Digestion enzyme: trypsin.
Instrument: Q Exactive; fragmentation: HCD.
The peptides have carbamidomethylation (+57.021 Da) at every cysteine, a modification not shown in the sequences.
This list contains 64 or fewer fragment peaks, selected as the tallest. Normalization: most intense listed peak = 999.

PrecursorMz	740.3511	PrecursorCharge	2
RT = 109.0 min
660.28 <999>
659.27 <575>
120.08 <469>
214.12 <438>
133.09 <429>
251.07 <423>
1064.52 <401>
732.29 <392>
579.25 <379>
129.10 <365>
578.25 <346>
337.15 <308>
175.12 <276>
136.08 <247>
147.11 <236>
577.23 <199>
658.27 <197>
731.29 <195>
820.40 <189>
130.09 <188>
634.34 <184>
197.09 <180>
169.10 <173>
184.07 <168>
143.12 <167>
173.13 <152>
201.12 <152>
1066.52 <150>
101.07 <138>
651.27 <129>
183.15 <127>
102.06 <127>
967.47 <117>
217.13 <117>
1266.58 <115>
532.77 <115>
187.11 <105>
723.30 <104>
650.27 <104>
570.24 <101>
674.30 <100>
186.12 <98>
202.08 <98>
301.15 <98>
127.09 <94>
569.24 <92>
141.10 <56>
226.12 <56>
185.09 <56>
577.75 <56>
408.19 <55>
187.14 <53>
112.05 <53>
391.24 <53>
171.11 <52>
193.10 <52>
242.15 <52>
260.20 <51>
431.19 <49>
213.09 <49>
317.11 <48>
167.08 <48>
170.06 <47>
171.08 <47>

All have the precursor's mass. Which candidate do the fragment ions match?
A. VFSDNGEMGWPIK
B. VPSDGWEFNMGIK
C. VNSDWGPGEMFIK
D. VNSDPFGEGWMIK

Option D: VNSDPFGEGWMIK.

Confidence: almost certain
Fragment assignments:
  147.11 y1
  260.20 y2
  391.24 y3
  634.34 y5
  820.40 y7
  967.47 y8
  1064.52 y9
  532.77 y9++
  1266.58 y11
  214.12 b2
  301.15 b3
  129.10 y1-H2O
  130.09 y1-NH3
  197.09 b2-NH3
  186.12 a2
  317.11 internal NSD
  431.19 internal PFGE
  102.06 imm E
  120.08 imm F